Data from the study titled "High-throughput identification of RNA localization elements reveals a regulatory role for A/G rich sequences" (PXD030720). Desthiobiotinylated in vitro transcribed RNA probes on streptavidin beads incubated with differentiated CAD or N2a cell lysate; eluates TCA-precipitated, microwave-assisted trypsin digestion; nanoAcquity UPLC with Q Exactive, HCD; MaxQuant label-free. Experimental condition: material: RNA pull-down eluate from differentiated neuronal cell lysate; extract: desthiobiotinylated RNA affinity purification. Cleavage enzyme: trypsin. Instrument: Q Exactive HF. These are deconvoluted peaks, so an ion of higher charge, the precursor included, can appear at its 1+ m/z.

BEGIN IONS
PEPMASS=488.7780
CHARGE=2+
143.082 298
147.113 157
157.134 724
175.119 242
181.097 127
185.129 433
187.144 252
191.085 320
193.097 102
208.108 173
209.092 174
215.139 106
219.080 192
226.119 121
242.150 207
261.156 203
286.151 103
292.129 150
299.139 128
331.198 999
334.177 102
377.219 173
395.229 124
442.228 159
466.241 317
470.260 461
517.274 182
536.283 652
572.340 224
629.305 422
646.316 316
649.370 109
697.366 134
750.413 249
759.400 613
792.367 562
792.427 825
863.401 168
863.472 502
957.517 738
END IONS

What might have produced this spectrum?
LAGYLQPSK
ID confidence: 0.99

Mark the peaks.
147.113 = y1; 157.134 = a2; 185.129 = b2; 242.150 = b3; 292.129 = AGY internal; 331.198 = y3; 334.177 = GYL internal; 442.228 = y4-NH3; 572.340 = y5; 792.427 = y7